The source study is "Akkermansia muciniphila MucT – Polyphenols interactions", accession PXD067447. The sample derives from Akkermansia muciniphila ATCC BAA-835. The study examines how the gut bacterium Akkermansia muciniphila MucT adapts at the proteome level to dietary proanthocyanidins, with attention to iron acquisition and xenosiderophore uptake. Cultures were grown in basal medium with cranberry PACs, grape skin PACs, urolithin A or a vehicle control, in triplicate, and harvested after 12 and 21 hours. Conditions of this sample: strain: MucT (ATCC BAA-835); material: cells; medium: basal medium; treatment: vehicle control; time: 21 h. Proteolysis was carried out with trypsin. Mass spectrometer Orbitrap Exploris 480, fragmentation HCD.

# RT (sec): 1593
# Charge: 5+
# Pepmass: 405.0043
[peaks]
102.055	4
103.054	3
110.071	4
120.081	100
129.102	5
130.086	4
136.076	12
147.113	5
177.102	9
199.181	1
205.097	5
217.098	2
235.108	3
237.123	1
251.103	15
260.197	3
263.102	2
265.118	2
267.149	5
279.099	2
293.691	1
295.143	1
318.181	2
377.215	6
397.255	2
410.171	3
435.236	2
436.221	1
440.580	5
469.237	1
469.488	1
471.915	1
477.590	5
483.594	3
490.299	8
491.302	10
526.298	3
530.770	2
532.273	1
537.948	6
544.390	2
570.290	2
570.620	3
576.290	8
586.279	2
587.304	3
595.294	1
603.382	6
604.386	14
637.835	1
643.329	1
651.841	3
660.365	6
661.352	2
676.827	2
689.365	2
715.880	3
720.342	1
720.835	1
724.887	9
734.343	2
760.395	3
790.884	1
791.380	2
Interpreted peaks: 147.113 y1, 260.197 y2, 397.255 y3, 526.298 y4, 689.365 y5, 760.395 y6, 660.365 y10²⁺, 440.580 y10³⁺, 724.887 y11²⁺, 483.594 y11³⁺, 537.948 y12³⁺, 576.290 y13³⁺, 295.143 b2, 410.171 b3, 129.102 y1-H2O, 130.086 y1-NH3, 436.221 y7-NH3²⁺, 715.880 y11-H2O²⁺, 267.149 a2, 235.108 int(AY), 251.103 int(DY-CO), 263.102 int(FD), 279.099 int(DY), 102.055 imm(E), 110.071 imm(H), 120.081 imm(F), 136.076 imm(Y)
Candidate: FFDYEFRKQAYEHLK
Confidence: near certain
PTMs: none | Formula: C97H133N23O25 | Theoretical neutral mass: 2019.9843 Da | Mass error: +0.4 ppm | Share of listed intensity explained: 66% | Bonds covered: 10 of 14 | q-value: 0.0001 | Protein match: 6-phosphofructokinase (Amuc_0210, B2UMA5) | Location: 76-90 | Protein's organism: Akkermansia muciniphila | Observed mass: 2019.985 Da
Probably mixed in: GFLLTTR/2 at m/z 404.24, with 205.097 b2, 318.181 b3, 377.215 y3, 490.299 y4, 603.382 y5